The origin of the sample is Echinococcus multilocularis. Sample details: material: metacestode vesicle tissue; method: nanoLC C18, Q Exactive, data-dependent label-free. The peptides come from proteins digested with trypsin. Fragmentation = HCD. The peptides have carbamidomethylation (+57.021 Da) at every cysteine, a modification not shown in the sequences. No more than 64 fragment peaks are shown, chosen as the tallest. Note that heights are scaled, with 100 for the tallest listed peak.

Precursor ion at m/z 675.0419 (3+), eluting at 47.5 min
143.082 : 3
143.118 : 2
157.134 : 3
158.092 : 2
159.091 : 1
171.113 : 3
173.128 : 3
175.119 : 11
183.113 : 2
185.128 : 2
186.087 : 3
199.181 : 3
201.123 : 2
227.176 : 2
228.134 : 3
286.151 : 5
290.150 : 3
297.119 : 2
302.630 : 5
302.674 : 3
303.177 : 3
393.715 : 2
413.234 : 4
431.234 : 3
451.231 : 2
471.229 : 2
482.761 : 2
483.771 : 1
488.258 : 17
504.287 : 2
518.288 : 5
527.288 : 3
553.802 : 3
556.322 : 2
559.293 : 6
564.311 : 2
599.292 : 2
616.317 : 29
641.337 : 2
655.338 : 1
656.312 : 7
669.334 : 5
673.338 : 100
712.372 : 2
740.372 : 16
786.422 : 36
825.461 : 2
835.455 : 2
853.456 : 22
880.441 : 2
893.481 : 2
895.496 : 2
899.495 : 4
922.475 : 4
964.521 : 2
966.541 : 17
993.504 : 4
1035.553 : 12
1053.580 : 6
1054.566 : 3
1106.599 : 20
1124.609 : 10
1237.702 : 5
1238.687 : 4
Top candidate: AAFLEHALLSAILGGAGQQR
Estimated confidence: 99%
Modifications: none; Calculated monoisotopic mass: 2022.1011 Da; Error: +1.4 ppm; Explained intensity: 90%; Bonds covered: 16 of 19; Precursor neutral mass: 2022.104 Da; Order not shown by the fragments: L4-H6
Peak annotations:
* 175.119 = y1
* 303.177 = y2
* 431.234 = y3
* 488.258 = y4
* 559.293 = y5
* 616.317 = y6
* 673.338 = y7
* 786.422 = y8
* 393.715 = y8^2+
* 899.495 = y9
* 143.082 = b2
* 290.150 = b3
* 669.334 = b6
* 740.372 = b7
* 853.456 = b8
* 966.541 = b9
* 483.771 = b9^2+
* 1053.580 = b10
* 527.288 = b10^2+
* 1124.609 = b11
* 1237.702 = b12
* 158.092 = y1-NH3
* 286.151 = y2-NH3
* 471.229 = y4-NH3
* 599.292 = y6-NH3
* 656.312 = y7-NH3
* 835.455 = b8-H2O
* 1035.553 = b10-H2O
* 518.288 = b10-H2O^2+
* 1106.599 = b11-H2O
* 553.802 = b11-H2O^2+
* 641.337 = a6
* 712.372 = a7
* 825.461 = a8
* 143.118 = int LG-CO
* 157.134 = int AL-CO
* 171.113 = int LG
* 173.128 = int LS-CO
* 183.113 = int LS-H2O
* 185.128 = int AL
* 186.087 = int GQ
* 199.181 = int LL-CO
* 201.123 = int LS
* 227.176 = int LL
* 228.134 = int LGG
* 451.231 = int LEHA